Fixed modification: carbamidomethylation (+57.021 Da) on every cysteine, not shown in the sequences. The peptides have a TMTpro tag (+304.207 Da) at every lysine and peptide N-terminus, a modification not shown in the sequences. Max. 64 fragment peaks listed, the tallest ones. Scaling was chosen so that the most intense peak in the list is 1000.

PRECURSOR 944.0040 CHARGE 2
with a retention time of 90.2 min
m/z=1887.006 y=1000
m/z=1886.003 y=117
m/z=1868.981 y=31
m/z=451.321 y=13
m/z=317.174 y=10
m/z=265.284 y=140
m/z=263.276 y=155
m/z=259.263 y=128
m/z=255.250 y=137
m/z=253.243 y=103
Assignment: ADNVSSEGSWVK (tentative, 60%)
Neutral mass: 1885.993 Da
Matched peaks:
451.321,y1
1887.006,precursor

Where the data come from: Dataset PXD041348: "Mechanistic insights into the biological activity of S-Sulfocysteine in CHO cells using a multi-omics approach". Organism of origin: Cricetulus griseus. Proteins were proteolysed with trypsin. Run on timsTOF Pro.